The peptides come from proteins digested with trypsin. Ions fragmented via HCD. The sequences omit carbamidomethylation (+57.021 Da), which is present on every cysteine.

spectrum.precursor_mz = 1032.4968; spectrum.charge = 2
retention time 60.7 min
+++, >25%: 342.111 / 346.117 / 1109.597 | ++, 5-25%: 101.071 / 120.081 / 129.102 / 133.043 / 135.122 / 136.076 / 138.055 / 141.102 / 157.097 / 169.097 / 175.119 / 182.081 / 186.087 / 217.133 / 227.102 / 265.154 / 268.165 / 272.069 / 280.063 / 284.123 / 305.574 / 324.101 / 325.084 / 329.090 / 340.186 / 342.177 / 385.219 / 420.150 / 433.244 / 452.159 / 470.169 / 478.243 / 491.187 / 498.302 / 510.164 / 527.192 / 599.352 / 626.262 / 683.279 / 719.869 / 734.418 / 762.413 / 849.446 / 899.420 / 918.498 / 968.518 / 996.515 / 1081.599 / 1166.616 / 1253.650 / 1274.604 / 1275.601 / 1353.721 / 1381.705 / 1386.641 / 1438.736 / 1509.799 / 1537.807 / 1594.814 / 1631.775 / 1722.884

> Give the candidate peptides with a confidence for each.
RLDLTYSFLGSQGVGQCY (high, 99%)

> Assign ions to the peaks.
101.071 is imm Q; 120.081 is imm F; 129.102 is int GV-CO; 133.043 is imm C(cam); 136.076 is imm Y; 157.097 is int GV; 182.081 is y1; 186.087 is int QG; 324.101 is y2-H2O; 342.111 is y2; 342.177 is int QGVG; 346.117 is int GQC; 385.219 is b3; 452.159 is y3-H2O; 470.169 is y3; 498.302 is b4; 510.164 is y4-NH3; 527.192 is y4; 599.352 is b5; 626.262 is y5; 683.279 is y6; 719.869 is b13++; 734.418 is a6; 762.413 is b6; 849.446 is b7; 968.518 is a8; 996.515 is b8; 1081.599 is a9; 1109.597 is b9; 1166.616 is b10; 1253.650 is b11; 1353.721 is a12; 1381.705 is b12; 1438.736 is b13; 1509.799 is a14; 1537.807 is b14; 1594.814 is b15; 1722.884 is b16

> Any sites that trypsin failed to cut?
1 altogether: after R1.